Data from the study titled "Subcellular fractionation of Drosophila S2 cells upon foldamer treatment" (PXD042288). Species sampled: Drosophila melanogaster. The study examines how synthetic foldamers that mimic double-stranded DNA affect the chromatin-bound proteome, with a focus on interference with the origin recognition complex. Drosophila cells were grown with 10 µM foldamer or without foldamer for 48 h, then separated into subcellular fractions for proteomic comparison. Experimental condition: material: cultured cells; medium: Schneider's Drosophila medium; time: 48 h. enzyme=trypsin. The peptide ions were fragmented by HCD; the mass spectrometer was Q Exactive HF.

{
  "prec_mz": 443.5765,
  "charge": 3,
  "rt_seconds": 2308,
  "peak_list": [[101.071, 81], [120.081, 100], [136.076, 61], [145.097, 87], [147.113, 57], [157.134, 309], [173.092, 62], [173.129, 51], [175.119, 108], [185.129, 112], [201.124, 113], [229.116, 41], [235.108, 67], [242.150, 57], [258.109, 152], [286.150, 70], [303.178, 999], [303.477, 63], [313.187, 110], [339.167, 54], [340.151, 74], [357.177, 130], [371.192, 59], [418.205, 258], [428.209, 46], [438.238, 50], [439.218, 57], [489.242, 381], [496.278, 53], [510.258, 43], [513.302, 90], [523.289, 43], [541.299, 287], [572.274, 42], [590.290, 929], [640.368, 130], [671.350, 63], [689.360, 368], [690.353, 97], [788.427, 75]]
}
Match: ALQEVVVTADQR (0.99)
Monoisotopic mass: 1327.7096 Da
Bond coverage: 9 of 11
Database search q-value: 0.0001
Protein: GH01576p (msk, Q86NK4)
Species: Drosophila melanogaster
Neutral mass: 1327.708 Da
Residues the ladder does not order: A1-L2, E4-V5
Assignments:
Imm-Q: 101.071
int(TA-CO): 145.097
a2: 157.134
int(TA): 173.092
int(VT-CO): 173.129
y1: 175.119
b2: 185.129
int(VT): 201.124
int(LQ): 242.150
int(QE): 258.109
y2-NH3: 286.150
y2: 303.178
b3: 313.187
int(QEV-H2O): 339.167
int(QEV): 357.177
int(LQE): 371.192
y3: 418.205
y4: 489.242
a5: 513.302
b5-H2O: 523.289
b5: 541.299
y5-H2O: 572.274
y5: 590.290
b6: 640.368
y6-H2O: 671.350
y6: 689.360
y7: 788.427